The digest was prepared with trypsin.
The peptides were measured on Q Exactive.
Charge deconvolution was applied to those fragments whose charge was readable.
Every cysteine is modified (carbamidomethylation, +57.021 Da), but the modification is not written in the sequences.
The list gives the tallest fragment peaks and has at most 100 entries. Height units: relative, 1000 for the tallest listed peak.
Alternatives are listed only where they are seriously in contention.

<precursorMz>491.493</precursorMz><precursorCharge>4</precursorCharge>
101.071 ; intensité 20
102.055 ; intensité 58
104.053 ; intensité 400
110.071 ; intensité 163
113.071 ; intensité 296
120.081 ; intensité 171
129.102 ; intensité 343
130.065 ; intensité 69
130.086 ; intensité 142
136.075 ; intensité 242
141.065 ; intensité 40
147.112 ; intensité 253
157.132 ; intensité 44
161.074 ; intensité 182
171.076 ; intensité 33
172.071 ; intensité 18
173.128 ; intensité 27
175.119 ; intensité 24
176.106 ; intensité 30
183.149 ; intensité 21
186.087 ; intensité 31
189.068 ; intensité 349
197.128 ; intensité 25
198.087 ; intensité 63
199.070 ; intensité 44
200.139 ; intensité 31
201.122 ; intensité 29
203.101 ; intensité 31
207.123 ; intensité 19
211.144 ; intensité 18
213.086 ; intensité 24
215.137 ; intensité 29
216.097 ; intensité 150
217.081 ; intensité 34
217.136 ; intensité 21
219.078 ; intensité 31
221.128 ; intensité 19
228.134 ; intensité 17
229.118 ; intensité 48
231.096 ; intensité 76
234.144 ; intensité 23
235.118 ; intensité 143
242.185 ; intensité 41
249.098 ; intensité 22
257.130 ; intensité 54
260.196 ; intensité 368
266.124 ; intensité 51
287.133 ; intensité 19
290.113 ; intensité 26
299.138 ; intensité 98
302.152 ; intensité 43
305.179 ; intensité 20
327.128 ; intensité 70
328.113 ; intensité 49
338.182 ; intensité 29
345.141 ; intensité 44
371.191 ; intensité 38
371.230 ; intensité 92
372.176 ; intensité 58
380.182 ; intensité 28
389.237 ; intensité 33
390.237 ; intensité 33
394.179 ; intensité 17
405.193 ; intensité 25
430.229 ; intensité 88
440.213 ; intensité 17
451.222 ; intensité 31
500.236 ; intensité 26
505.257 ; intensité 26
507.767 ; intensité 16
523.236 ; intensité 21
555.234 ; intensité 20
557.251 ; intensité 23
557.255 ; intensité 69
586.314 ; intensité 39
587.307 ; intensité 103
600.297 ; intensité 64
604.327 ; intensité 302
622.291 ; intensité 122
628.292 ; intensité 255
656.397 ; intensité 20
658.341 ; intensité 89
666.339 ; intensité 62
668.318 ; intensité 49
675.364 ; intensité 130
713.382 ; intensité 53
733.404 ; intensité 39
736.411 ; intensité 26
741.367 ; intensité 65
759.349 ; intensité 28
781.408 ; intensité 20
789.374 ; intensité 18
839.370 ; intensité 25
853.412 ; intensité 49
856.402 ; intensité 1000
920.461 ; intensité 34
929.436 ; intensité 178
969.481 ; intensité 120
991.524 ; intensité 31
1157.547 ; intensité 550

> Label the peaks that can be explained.
b(11) at 1157.547, immonium M at 104.053, y(2) at 260.196, b(2) at 189.068, y(1)-H2O at 129.102, y(5) at 604.327, int PHHQGA at 628.292, y(1) at 147.112, a(2) at 161.074, b(9) at 929.436, immonium H at 110.071, y(1)-NH3 at 130.086, y(6) at 675.364, y(3)-H2O at 371.230, y(6)-NH3 at 658.341, int NTE-H2O at 327.128, int PHHQG at 557.255, immonium E at 102.055, int PHH at 372.176, int NTE at 345.141, b(3) at 302.152, y(2)-H2O at 242.185, y(5)-H2O at 586.314, y(3) at 389.237, y(6)^2 at 338.182, int PHHQ at 500.236, immonium Q at 101.071, int ANT at 287.133, y(7)-NH3 at 789.374, int HQGA at 394.179

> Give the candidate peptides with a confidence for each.
GMIPHHQGAIDMANTELK - confident

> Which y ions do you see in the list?
y1, y2, y3, y5 and y6.

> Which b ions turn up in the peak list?
b2, b3, b9 and b11.